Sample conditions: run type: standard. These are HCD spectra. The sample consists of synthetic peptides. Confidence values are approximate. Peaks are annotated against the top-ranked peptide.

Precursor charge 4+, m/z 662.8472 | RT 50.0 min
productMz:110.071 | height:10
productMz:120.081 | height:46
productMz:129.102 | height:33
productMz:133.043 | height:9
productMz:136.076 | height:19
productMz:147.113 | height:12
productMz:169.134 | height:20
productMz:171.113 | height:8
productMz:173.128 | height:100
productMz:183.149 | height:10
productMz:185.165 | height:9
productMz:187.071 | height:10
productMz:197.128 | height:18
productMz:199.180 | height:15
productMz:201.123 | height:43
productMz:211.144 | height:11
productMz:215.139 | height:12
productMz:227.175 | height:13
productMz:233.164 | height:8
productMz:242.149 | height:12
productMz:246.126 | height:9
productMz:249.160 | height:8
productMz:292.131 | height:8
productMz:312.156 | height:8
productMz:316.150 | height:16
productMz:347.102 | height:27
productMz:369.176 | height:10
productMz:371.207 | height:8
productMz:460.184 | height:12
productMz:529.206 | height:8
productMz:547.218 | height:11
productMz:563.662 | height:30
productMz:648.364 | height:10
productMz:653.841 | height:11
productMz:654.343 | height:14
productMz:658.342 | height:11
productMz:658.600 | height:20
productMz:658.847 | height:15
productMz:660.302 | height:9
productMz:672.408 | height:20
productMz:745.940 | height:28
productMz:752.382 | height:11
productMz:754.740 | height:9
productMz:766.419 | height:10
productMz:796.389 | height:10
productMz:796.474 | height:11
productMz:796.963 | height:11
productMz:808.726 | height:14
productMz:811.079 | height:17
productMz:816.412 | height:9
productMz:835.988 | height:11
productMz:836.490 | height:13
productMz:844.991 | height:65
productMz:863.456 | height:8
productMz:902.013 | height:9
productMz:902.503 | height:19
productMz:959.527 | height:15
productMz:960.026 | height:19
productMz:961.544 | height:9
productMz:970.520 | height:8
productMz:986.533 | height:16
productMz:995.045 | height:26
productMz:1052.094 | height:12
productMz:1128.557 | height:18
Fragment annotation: 173.128 = a2; 844.991 = y15^2+; 120.081 = imm. F; 201.123 = b2; 129.102 = y1-H2O; 563.662 = y15^3+; 745.940 = y13^2+; 347.102 = internal DAC(cam); 995.045 = y18^2+; 672.408 = y12^2+; 960.026 = y17^2+ iso1; 136.076 = imm. Y; 316.150 = b3; 986.533 = y18-NH3^2+; 959.527 = y17^2+; 836.490 = y15-H2O^2+ iso1; 147.113 = y1; 460.184 = internal DAC(cam)I; 215.139 = y4-NH3^2+; 547.218 = b5; 658.342 = precursor-H2O^4+; 835.988 = y15-H2O^2+; 110.071 = imm. H; 369.176 = b4-H2O; 187.071 = internal DA; 902.013 = y16^2+; 961.544 = y8; 660.302 = b6; 133.043 = imm. C(cam); 754.740 = y20^3+; 171.113 = internal GI; 529.206 = b5-H2O
Leading candidate: TVDAC(cam)IADNPTFGIVLSKYHIVSK, probability 99%
Calculated monoisotopic mass: 2647.3680 Da | Matched intensity: 64% | Cleavages seen: 12 of 23 | Measured neutral mass: 2647.360 Da | Residues the ladder does not order: T1-V2, P10-T11, G13-L16, S17-S23